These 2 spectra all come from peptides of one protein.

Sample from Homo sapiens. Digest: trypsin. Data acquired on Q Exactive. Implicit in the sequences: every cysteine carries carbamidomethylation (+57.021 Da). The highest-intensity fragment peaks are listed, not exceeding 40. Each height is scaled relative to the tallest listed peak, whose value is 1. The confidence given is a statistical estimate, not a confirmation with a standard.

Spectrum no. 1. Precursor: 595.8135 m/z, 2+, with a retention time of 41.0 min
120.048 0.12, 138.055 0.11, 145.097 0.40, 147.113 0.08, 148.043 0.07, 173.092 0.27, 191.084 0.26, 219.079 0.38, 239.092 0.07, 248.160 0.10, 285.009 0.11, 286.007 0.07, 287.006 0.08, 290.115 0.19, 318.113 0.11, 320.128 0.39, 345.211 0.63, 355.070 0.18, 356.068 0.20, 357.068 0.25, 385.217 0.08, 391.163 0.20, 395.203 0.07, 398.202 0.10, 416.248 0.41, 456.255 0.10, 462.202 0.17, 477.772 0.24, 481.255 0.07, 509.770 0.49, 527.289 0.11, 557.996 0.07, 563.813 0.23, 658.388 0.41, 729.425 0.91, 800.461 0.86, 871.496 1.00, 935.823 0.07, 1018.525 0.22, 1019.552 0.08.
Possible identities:
  TAM[+15.9949]AAAK[+114.0429]APTK (confident, 99%)
Ion assignments: a2 = 145.097; y1 = 147.113; b2 = 173.092; internal-AM[+15.9949]-28 = 191.084; internal-AM[+15.9949] = 219.079; y2 = 248.160; internal-AM[+15.9949]A = 290.115; b3 = 320.128; y3 = 345.211; internal-AAK[+114.0429] = 385.217; b4 = 391.163; b5-64 = 398.202; y4 = 416.248; internal-AAAK[+114.0429] = 456.255; b5 = 462.202; y9-64(2+) = 477.772; y9(2+) = 509.770; prec-64(2+) = 563.813; y5 = 658.388; y6 = 729.425; y7 = 800.461; y8 = 871.496; y9 = 1018.525

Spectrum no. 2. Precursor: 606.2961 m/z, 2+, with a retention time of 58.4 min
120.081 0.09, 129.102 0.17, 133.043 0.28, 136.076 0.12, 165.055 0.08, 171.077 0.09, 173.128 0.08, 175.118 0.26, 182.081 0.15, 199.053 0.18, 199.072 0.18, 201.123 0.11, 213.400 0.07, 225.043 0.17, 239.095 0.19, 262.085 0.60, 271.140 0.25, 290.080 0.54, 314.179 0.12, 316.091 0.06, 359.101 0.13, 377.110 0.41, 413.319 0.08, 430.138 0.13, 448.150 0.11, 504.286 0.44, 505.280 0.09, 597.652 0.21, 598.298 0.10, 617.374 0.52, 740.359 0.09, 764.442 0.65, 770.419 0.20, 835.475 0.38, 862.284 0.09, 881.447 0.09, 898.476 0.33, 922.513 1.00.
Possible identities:
  CESAFLSK[+114.0429]R (confident, 99%)
Ion assignments: imm(F) = 120.081; a1 = 133.043; internal-LS-28 = 173.128; y1 = 175.118; internal-LS = 201.123; a2 = 262.085; b2 = 290.080; b3-18 = 359.101; b3 = 377.110; b4-18 = 430.138; b4 = 448.150; y3 = 504.286; y4 = 617.374; y5 = 764.442; y6 = 835.475; y7 = 922.513

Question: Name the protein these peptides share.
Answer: Large ribosomal subunit protein eL24 (RPL24, P83731).

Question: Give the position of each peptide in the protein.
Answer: CESAFLSKR (36-44), TAMAAAKAPTK (125-135).

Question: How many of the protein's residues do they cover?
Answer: Residues covered: 20; residues in the protein: 157; coverage: 13%.